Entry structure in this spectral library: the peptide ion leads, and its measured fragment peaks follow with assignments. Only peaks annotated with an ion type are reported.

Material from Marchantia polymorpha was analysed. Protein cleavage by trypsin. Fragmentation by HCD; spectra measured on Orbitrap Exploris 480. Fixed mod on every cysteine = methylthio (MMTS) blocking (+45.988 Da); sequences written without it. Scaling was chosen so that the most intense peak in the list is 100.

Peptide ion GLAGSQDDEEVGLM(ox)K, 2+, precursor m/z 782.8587
127.050 : 3 <int. GS-H2O>
129.066 : 10 <int. AG>
129.102 : 10 <y_1-H2O>
130.086 : 6 <y_1-NH3>
143.118 : 100 <a_2>
145.060 : 8 <int. GS>
147.113 : 12 <y_1>
171.113 : 89 <b_2>
185.129 : 4 <int. LA>
188.103 : 3 <int. SQ-CO>
198.087 : 9 <int. SQ-H2O>
216.098 : 20 <int. SQ>
230.149 : 11 <y_2-CH4SO>
242.150 : 21 <b_3>
244.093 : 7 <int. QD>
255.109 : 9 <int. GSQ-H2O>
259.092 : 3 <int. EE>
261.127 : 3 <int. LM(ox)>
271.176 : 7 <a_4>
273.118 : 6 <int. GSQ>
276.137 : 5 <y_2-H2O>
294.148 : 36 <y_2>
299.171 : 8 <b_4>
331.124 : 5 <int. SQD>
343.234 : 3 <y_3-CH4SO>
344.156 : 3 <int. AGSQ>
358.207 : 9 <a_5>
368.193 : 4 <b_5-H2O>
386.204 : 5 <b_5>
388.146 : 5 <int. GSQD>
400.255 : 31 <y_4-CH4SO>
407.232 : 9 <y_3>
417.215 : 3 <int. VGLM(ox)>
464.253 : 74 <y_4>
489.147 : 4 <int. DDEE>
496.251 : 3 <b_6-H2O>
499.323 : 14 <y_5-CH4SO>
563.321 : 31 <y_5>
581.259 : 8 <y_10-H2O 2+>
625.269 : 3 <y_11-NH3 2+>
628.363 : 8 <y_6-CH4SO>
653.285 : 4 <y_12-H2O 2+>
674.353 : 4 <y_6-H2O>
692.363 : 17 <y_6>
757.410 : 8 <y_7-CH4SO>
803.401 : 4 <y_7-H2O>
821.407 : 16 <y_7>
872.434 : 14 <y_8-CH4SO>
936.434 : 21 <y_8>
987.461 : 33 <y_9-CH4SO>
1033.449 : 5 <y_9-H2O>
1051.460 : 45 <y_9>
1115.520 : 13 <y_10-CH4SO>
1162.492 : 14 <y_10-NH3>
1179.519 : 12 <y_10>
1202.553 : 13 <y_11-CH4SO>
1259.576 : 21 <y_12-CH4SO>
1266.548 : 11 <y_11>
1305.562 : 3 <y_12-H2O>
1323.570 : 21 <y_12>
1330.609 : 10 <y_13-CH4SO>
1394.610 : 10 <y_13>
Reliability: almost certain, 99%

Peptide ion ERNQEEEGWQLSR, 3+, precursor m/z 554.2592
158.092 : 8 <y_1-NH3>
159.091 : 100 <imm(W)>
175.119 : 30 <y_1>
216.113 : 13 <int. GW-CO>
231.097 : 3 <int. EE-CO>
241.082 : 15 <int. EE-H2O>
243.145 : 12 <y_4-H2O 2+>
244.107 : 18 <int. GW>
245.124 : 10 <y_2-NH3>
259.092 : 4 <int. EE>
262.151 : 27 <y_2>
269.124 : 8 <b_2-NH3>
286.150 : 5 <b_2>
315.146 : 3 <int. WQ>
336.677 : 4 <y_5-NH3 2+>
372.166 : 7 <int. GWQ>
375.234 : 71 <y_3>
382.183 : 11 <b_3-H2O>
393.672 : 3 <b_6 2+>
400.193 : 11 <b_3>
485.283 : 12 <y_4-H2O>
486.265 : 34 <y_4-NH3>
500.258 : 10 <a_4>
503.293 : 100 <y_4>
510.241 : 14 <b_4-H2O>
511.227 : 4 <b_4-NH3>
528.251 : 27 <b_4>
629.300 : 15 <a_5>
639.283 : 7 <b_5-H2O>
640.272 : 7 <b_5-NH3>
657.294 : 47 <b_5>
672.345 : 4 <y_5-NH3>
689.372 : 34 <y_5>
729.370 : 3 <y_6-NH3>
746.393 : 78 <y_6>
758.340 : 15 <a_6>
768.326 : 6 <b_6-H2O>
769.313 : 6 <b_6-NH3>
786.337 : 40 <b_6>
857.427 : 10 <y_7-H2O>
875.436 : 41 <y_7>
887.386 : 14 <a_7>
897.373 : 6 <b_7-H2O>
915.380 : 21 <b_7>
944.408 : 10 <a_8>
954.390 : 9 <b_8-H2O>
972.400 : 53 <b_8>
986.467 : 4 <y_8-H2O>
1004.478 : 16 <y_8>
1130.484 : 8 <a_9>
1158.476 : 6 <b_9>
Reliability: almost certain, 99%

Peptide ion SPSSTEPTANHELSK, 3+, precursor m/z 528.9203
129.102 : 43 <y_1-H2O>
130.086 : 18 <y_1-NH3>
147.112 : 28 <y_1>
157.097 : 100 <a_2>
167.082 : 6 <b_2-H2O>
185.092 : 61 <b_2>
216.134 : 7 <y_2-H2O>
234.144 : 25 <y_2>
254.113 : 18 <b_3-H2O>
272.124 : 12 <b_3>
307.169 : 8 <y_5 2+>
341.145 : 8 <b_4-H2O>
347.229 : 10 <y_3>
489.752 : 10 <y_9-H2O 2+>
490.245 : 9 <y_9-NH3 2+>
498.758 : 75 <y_9 2+>
499.910 : 16 <y_14 3+>
502.214 : 10 <int. PSSTE>
554.273 : 18 <y_10-H2O 2+>
554.775 : 19 <y_10-H2O 2+ isotope>
571.234 : 7 <b_6-H2O>
613.331 : 19 <y_5>
650.289 : 12 <int. PTANHE>
700.835 : 9 <y_13 2+>
727.372 : 15 <y_6>
798.409 : 22 <y_7>
899.457 : 27 <y_8>
978.499 : 10 <y_9-H2O>
996.509 : 85 <y_9>
1107.545 : 7 <y_10-H2O>
Reliability: almost certain, 99%

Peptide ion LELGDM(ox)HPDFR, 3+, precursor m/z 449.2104
120.081 : 25 <imm(F)>
143.118 : 4 <int. LG-CO>
158.092 : 3 <y_1-NH3>
171.112 : 3 <int. LG>
175.119 : 13 <y_1>
215.139 : 73 <a_2>
225.123 : 3 <b_2-H2O>
243.133 : 26 <b_2>
285.102 : 2 <int. M(ox)H>
286.139 : 6 <int. LGD>
305.160 : 4 <y_2-NH3>
320.090 : 4 <int. GDM(ox)>
322.187 : 100 <y_2>
336.166 : 8 <y_5 2+>
377.684 : 5 <y_6-CH4SO 2+>
409.684 : 9 <y_6 2+>
437.215 : 5 <y_3>
457.150 : 3 <int. GDM(ox)H>
463.708 : 17 <y_8-CH4SO 2+>
495.707 : 13 <y_8 2+>
517.240 : 3 <y_4-NH3>
520.250 : 13 <y_9-CH4SO 2+>
534.266 : 66 <y_4>
552.251 : 10 <y_9 2+>
607.767 : 3 <y_10-H2O 2+>
671.325 : 19 <y_5>
754.360 : 4 <y_6-CH4SO>
818.357 : 2 <y_6>
869.394 : 2 <y_7-CH4SO>
926.411 : 13 <y_8-CH4SO>
990.406 : 5 <y_8>
Reliability: almost certain, 99%

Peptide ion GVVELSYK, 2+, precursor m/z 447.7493
129.102 : 100 <a_2>
130.086 : 14 <y_1-NH3>
136.075 : 11 <imm(Y)>
147.113 : 35 <y_1>
157.097 : 19 <b_2>
173.128 : 2 <int. LS-CO>
183.112 : 1 <int. LS-H2O>
201.123 : 13 <int. LS>
215.139 : 2 <int. EL-CO>
223.107 : 4 <int. SY-CO>
229.118 : 15 <int. VE>
243.134 : 2 <int. EL>
251.102 : 2 <int. SY>
256.165 : 2 <b_3>
292.165 : 2 <y_2-H2O>
310.176 : 16 <y_2>
312.155 : 4 <int. ELS-H2O>
330.165 : 2 <int. ELS>
342.202 : 3 <int. VEL>
397.208 : 17 <y_3>
429.235 : 3 <int. VELS>
492.281 : 2 <y_4-H2O>
510.291 : 20 <y_4>
621.324 : 7 <y_5-H2O>
639.334 : 24 <y_5>
720.392 : 2 <y_6-H2O>
738.402 : 31 <y_6>
Reliability: almost certain, 99%